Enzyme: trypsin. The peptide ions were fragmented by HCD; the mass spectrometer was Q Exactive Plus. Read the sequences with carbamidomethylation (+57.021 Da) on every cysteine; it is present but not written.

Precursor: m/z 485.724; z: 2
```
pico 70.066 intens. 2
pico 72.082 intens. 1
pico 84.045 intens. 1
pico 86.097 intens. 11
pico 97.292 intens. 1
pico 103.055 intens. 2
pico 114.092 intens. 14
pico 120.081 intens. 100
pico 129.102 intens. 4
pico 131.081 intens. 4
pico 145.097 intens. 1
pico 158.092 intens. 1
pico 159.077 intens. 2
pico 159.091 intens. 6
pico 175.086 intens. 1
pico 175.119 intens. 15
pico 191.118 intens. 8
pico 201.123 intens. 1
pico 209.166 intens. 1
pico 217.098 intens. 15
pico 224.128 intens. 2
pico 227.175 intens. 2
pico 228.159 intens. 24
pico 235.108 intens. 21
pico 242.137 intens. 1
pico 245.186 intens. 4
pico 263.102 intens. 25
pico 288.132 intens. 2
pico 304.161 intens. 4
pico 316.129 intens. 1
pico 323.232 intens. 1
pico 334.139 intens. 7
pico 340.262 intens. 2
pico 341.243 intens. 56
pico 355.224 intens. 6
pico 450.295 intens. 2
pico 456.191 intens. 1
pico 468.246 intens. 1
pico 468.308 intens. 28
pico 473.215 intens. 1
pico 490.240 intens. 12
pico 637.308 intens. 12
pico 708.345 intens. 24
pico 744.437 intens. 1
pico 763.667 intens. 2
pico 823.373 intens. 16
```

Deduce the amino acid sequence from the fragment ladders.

The precursor has m/z 485.724 and charge 2+, which gives a neutral mass of 969.433 Da.

y fragments, read from the C-terminus, starting with one water and one proton (19.018):
y1 175.119: +156.101 = R
y2 304.161: +129.042 = E
y3 490.240: +186.079 = W
y4 637.308: +147.068 = F
y5 708.345: +71.037 = A
y6 823.373: +115.028 = D
MH+ minus the last y ion: 147.07 = F

Series: b; read from: N-terminus; start: a proton (1.007):
b2 263.102: +262.095 = a gap that fits D + F, or M + M (order open)
b3 334.139: +71.037 = A

Calculated mass 969.434 Da; matched peptide FDAFWER.

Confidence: 99%
Annotated peaks: 84.045 Imm-E-H2O, 120.081 Imm-F, 158.092 y1-NH3, 159.091 Imm-W, 175.119 y1, 235.108 a2, 263.102 b2, 304.161 y2, 316.129 b3-H2O, 334.139 b3, 473.215 y3-NH3, 490.240 y3, 637.308 y4, 708.345 y5, 823.373 y6